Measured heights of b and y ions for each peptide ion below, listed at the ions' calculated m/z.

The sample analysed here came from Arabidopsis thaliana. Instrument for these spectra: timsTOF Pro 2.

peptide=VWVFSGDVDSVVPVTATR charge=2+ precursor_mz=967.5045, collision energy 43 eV
picco 385.223: 77 = b3
picco 644.373: 72 = y6
picco 743.441: 84 = y7
picco 791.372: 58 = b7
picco 890.441: 74 = b8
picco 929.541: 43 = y9
picco 1044.568: 45 = y10
picco 1092.500: 67 = b10
picco 1143.637: 52 = y11
picco 1191.568: 55 = b11
picco 1290.636: 73 = b12
picco 1315.685: 73 = y13
picco 1402.717: 65 = y14
picco 1549.786: 100 = y15

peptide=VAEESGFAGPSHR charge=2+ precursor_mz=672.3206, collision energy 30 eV
picco 300.155: 91 = b3
picco 516.230: 89 = b5
picco 553.284: 85 = y5
picco 624.321: 100 = y6
picco 771.390: 41 = y7
picco 828.411: 43 = y8
picco 915.443: 49 = y9
picco 1044.486: 47 = y10
picco 1173.528: 62 = y11

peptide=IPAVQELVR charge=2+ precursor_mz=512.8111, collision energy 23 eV
picco 644.373: 100 = y5
picco 743.441: 56 = y6
picco 751.435: 33 = b7
picco 814.478: 47 = y7
picco 911.531: 40 = y8

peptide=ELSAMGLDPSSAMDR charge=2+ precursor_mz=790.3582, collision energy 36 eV
picco 330.166: 56 = b3
picco 401.203: 22 = b4
picco 421.186: 76 = y3
picco 702.349: 74 = b7
picco 763.340: 100 = y7
picco 817.376: 54 = b8
picco 878.367: 91 = y8
picco 1048.473: 7 = y10
picco 1179.513: 19 = y11
picco 1250.550: 53 = y12

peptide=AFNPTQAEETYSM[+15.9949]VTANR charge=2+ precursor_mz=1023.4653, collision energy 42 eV
picco 360.199: 39 = y3
picco 560.315: 41 = y5
picco 659.315: 14 = b6
picco 794.383: 100 = y7
picco 859.394: 51 = b8
picco 957.446: 62 = y8
picco 1058.494: 25 = y9
picco 1316.579: 58 = y11
picco 1387.616: 83 = y12

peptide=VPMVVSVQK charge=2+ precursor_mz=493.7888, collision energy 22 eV
picco 461.272: 67 = y4
picco 560.340: 100 = y5
picco 659.409: 91 = y6
picco 790.449: 57 = y7
picco 887.502: 34 = y8

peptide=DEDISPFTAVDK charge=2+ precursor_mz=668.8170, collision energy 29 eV
picco 360.104: 100 = b3
picco 361.208: 44 = y3
picco 432.245: 35 = y4
picco 473.188: 85 = b4
picco 560.220: 46 = b5
picco 680.361: 41 = y6
picco 777.414: 78 = y7
picco 864.446: 62 = y8
picco 977.530: 49 = y9
picco 1092.557: 31 = y10

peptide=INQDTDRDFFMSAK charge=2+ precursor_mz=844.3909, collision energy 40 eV
picco 305.182: 100 = y3
picco 730.359: 54 = y6
picco 845.386: 7 = y7
picco 958.422: 66 = b8
picco 1001.487: 90 = y8
picco 1105.491: 59 = b9
picco 1470.632: 79 = b12
picco 1574.690: 38 = y13